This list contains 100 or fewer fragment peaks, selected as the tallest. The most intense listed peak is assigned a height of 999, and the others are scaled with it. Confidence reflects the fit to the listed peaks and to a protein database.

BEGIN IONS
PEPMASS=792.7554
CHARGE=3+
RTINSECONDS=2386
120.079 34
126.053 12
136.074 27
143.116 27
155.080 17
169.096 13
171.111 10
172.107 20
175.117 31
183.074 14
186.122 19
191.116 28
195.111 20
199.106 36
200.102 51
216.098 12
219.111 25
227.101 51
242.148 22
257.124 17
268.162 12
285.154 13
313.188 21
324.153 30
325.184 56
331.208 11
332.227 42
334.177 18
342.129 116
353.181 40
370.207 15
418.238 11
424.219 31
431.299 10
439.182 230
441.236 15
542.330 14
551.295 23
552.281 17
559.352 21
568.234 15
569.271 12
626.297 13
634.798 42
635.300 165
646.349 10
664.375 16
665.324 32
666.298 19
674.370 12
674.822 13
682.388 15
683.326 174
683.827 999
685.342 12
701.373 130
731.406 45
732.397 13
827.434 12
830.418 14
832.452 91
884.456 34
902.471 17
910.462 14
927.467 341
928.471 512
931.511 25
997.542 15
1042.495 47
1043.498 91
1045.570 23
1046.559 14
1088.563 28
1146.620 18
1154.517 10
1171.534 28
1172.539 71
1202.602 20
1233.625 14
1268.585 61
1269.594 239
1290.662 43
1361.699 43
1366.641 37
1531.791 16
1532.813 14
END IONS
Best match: QAGIAQLYGIAGSTNVTGDQVK(+57.02)K [0.60]; alternatively QAGIAQLYGIAGSTNVTGDQVKK(+57.02) [0.15]
Same sequence; the site is what is uncertain.
Neutral mass: 2375.244 Da
Marked peaks, taking the likeliest candidate:
832.452: y7
200.102: b2
731.406: y6
1361.699: y13
1290.662: y12
332.227: y2
353.181: b4-NH3
884.456: b9-H2O
424.219: b5-NH3
136.074: Y immonium
931.511: y8
1045.570: y9
551.295: b6-H2O
559.352: y4
172.107: a2
1146.620: y10
257.124: b3
902.471: b9
552.281: b6-NH3
664.375: b7-H2O
1531.791: y15
682.388: b7
997.542: b10-H2O
370.207: b4
1233.625: y11
542.330: y4-NH3
183.074: b2-NH3
674.370: y5
827.434: b8-H2O
431.299: y3

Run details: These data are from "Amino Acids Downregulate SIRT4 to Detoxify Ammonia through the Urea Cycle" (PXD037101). Derived from Mus musculus. Sample details: material: liver; extract: carbamyl-lysine peptide immunoenrichment. Digestion protease: trypsin. Setup: Orbitrap Fusion Lumos, HCD.